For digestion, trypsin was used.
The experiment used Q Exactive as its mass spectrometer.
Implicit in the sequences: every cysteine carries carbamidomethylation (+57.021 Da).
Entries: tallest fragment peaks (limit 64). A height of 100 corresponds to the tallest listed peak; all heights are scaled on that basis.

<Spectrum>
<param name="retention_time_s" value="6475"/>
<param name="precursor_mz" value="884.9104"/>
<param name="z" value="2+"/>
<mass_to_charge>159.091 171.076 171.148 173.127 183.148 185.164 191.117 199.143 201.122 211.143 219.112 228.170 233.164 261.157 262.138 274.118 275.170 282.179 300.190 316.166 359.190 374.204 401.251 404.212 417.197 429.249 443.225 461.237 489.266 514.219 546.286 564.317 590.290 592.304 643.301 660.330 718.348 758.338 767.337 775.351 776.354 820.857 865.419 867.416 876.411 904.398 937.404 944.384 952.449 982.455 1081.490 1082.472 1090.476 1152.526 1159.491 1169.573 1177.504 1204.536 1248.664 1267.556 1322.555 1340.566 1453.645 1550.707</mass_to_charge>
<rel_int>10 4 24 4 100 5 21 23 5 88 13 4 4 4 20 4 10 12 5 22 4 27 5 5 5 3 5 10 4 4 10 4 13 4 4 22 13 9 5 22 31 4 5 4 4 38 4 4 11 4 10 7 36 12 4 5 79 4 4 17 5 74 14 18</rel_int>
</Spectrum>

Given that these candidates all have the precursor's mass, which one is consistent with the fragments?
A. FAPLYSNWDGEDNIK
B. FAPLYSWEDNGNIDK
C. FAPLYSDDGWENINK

B, peptide FAPLYSWEDNGNIDK.

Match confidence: 99%
Fragment assignments: 159.091 -> immonium W; 183.148 -> PL-CO internal; 191.117 -> a2; 211.143 -> PL internal; 219.112 -> b2; 262.138 -> y2; 274.118 -> SW internal; 282.179 -> APL internal; 316.166 -> b3; 374.204 -> PLY internal; 401.251 -> a4; 429.249 -> b4; 461.237 -> PLYS internal; 489.266 -> y4; 546.286 -> y5; 564.317 -> a5; 592.304 -> b5; 643.301 -> y6-NH3; 660.330 -> y6; 758.338 -> y7-NH3; 767.337 -> y13-NH3++; 775.351 -> y7; 776.354 -> PLYSWE internal; 865.419 -> b7; 904.398 -> y8; 1090.476 -> y9; 1159.491 -> y10-H2O; 1177.504 -> y10; 1322.555 -> y11-H2O; 1340.566 -> y11; 1453.645 -> y12; 1550.707 -> y13